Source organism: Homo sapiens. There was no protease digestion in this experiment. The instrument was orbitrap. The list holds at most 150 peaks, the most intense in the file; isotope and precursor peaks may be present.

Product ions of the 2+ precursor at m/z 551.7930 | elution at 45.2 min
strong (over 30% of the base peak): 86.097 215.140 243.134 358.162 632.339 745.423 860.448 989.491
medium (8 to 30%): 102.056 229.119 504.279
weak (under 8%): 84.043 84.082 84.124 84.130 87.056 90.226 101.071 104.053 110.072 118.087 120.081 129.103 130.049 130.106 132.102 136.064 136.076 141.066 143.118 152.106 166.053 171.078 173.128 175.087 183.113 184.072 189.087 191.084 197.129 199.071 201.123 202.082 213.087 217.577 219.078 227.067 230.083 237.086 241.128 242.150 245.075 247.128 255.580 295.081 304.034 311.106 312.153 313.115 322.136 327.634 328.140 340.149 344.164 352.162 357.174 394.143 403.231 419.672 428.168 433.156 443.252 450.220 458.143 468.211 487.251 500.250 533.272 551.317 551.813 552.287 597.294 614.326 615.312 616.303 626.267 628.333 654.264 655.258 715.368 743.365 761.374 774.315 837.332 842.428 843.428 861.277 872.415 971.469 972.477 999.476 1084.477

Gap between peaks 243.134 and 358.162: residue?
Difference 115.028, in line with aspartate (D) (residue mass 115.027).

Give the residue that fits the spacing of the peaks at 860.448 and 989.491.
Spacing 129.043 -> glutamate (E), residue mass 129.043.

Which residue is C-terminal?
Valine, symbol V.

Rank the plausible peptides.
LEDIQTREV
Confidence: firm

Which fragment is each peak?
118.087 [y1+ +V], 247.128 [y2+ +E], 403.231 [y3+ +R], 504.279 [y4+ +T], 632.339 [y5+ +Q], 745.423 [y6+ +I], 860.448 [y7+ +D], 989.491 [y8+ +E], 243.134 [b2+ +LE], 358.162 [b3+ +D], 229.119 [y2-H2O+], 487.251 [y4-NH3+], 614.326 [y5-H2O+], 615.312 [y5-NH3+], 843.428 [y7-NH3+], 340.149 [b3-H2O+], 215.140 [a2+], 242.150 [internal IQ], 84.043 [immonium E-H2O], 86.097 [immonium L/I], 101.071 [immonium Q], 102.056 [immonium E]